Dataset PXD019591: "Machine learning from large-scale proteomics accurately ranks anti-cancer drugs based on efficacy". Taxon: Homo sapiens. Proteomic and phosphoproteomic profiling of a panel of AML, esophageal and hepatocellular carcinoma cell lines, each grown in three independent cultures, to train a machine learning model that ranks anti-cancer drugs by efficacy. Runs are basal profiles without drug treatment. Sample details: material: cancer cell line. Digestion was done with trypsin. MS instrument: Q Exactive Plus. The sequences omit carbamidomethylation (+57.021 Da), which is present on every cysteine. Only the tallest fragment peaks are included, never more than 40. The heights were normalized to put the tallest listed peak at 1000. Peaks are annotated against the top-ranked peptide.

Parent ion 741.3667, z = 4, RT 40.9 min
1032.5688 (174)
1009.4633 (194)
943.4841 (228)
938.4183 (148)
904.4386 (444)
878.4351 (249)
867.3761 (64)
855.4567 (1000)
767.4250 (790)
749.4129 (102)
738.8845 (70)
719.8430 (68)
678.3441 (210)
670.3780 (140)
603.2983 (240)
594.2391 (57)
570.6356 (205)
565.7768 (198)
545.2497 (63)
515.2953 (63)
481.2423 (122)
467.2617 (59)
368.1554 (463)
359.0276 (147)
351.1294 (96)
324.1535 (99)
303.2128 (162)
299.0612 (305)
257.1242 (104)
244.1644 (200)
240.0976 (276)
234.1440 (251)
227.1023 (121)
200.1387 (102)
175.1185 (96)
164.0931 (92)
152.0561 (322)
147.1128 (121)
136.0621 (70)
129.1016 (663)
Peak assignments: 147.1128 -> y1, 234.1440 -> y2, 670.3780 -> y6, 767.4250 -> y7, 565.7768 -> y10^2+, 904.4386 -> y16^2+, 603.2983 -> y16^3+, 257.1242 -> b2, 129.1016 -> y1-18, 749.4129 -> y7-18, 1032.5688 -> y10-98, 855.4567 -> y16-98^2+, 240.0976 -> b2-17, 368.1554 -> b3-17, 481.2423 -> b4-17, 867.3761 -> b7-18, 938.4183 -> b8-18, 1009.4633 -> b9-18, 200.1387 -> internal AK, 227.1023 -> internal PE, 324.1535 -> internal PPE, 678.3441 -> internal PPEPEK
Putative IDs: {"QQQLEEEAAKPPEPEKPVS(+79.97)PPPIESK": 0.90}
Matched intensity: 70%; Cleavages seen: 7 of 25; Precursor neutral mass: 2961.438 Da; Order taken from the database: Q3-K10, P11-K16, P17-S19, P21-E24